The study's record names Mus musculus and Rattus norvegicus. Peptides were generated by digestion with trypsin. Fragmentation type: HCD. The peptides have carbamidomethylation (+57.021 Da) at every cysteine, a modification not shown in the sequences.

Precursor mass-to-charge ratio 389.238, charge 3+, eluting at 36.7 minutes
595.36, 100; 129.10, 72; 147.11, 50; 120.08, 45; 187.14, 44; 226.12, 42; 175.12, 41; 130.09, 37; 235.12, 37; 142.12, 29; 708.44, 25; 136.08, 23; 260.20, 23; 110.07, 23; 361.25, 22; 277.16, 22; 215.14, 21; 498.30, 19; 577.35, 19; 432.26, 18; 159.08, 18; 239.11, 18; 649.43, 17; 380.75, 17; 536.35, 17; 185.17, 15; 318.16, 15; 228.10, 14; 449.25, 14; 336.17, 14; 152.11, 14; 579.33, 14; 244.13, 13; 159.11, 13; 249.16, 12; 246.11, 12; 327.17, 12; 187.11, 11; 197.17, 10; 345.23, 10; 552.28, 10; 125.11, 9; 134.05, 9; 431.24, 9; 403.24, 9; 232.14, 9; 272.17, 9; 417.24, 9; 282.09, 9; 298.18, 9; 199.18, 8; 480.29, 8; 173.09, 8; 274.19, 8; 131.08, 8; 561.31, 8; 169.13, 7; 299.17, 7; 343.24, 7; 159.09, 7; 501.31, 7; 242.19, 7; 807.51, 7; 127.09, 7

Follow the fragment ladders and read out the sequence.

Precursor (3+) at m/z 389.238: neutral mass 1164.692 Da.

From a start of water plus a proton (19.018), the y ions read from the C-terminal end:
y1 147.11: +128.09 = K
y2 260.20: +113.09 = L/I
y3 361.25: +101.05 = T
y4 498.30: +137.05 = H
y5 595.36: +97.06 = P
y6 708.44: +113.08 = L/I
y7 807.51: +99.07 = V
Final y -> MH+: 358.19 = a gap of unknown composition

The steps fix <gap 358.19>VLPHTLK, where a mass stands for residues that they leave open. Any L could be I.

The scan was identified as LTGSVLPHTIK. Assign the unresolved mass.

358.19 = LTGS (calculated 358.185)
Its calculated mass is 1164.687 Da, and the precursor gives 1164.692.

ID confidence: confident, 99%
Marked peaks:
| m/z | ion |
|---|---|
| 110.07 | immonium H |
| 129.10 | y1-H2O |
| 130.09 | y1-NH3 |
| 147.11 | y1 |
| 187.14 | a2 |
| 215.14 | b2 |
| 226.12 | GSV-H2O internal |
| 228.10 | TGS-H2O internal |
| 242.19 | y2-H2O |
| 244.13 | GSV internal |
| 246.11 | TGS internal |
| 260.20 | y2 |
| 298.18 | y5(2+) |
| 318.16 | PHT-H2O internal |
| 336.17 | PHT internal |
| 343.24 | y3-H2O |
| 361.25 | y3 |
| 449.25 | LPHT internal |
| 480.29 | y4-H2O |
| 498.30 | y4 |
| 577.35 | y5-H2O |
| 595.36 | y5 |
| 708.44 | y6 |
| 807.51 | y7 |